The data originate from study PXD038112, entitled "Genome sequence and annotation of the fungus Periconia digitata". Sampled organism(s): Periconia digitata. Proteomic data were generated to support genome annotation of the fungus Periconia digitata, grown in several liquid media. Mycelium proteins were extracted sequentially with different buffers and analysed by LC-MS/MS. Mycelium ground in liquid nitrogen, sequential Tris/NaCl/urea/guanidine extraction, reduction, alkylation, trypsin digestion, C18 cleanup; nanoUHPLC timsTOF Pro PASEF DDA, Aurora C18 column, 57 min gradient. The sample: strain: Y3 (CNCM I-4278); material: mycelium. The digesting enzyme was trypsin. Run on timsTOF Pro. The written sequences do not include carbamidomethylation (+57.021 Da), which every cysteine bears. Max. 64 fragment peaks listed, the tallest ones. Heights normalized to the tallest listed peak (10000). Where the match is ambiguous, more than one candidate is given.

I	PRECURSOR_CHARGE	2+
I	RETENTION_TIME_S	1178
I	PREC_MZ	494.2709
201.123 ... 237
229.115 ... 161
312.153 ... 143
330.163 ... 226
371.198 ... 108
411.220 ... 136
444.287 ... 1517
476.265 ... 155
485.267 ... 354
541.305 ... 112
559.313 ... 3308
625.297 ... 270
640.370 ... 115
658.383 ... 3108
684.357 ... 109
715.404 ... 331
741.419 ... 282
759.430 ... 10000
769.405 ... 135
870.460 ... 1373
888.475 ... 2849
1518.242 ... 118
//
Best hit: VETVDGVLR - 0.99
PTMs: none | Formula: C42H74N12O15 | Intensity explained: 95% | Backbone bonds with an ion: 5 of 8 | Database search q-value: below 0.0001 | From protein: ATP citrate synthase (PDIGIT_LOCUS505, A0A9W4XGA8) | Position in protein: 317-325 | Species: Periconia digitata | Precursor neutral mass: 986.527 Da | Order not fixed by the main ion series: G6-R9
Peaks accounted for: 759.430 (y7) | 559.313 (y5) | 658.383 (y6) | 888.475 (y8) | 444.287 (y4) | 870.460 (y8-18) | 485.267 (prec-18^2) | 741.419 (y7-18) | 201.123 (a2) | 330.163 (b3) | 229.115 (b2) | 312.153 (b3-18) | 411.220 (b4-18) | 640.370 (y6-18) | 541.305 (y5-18)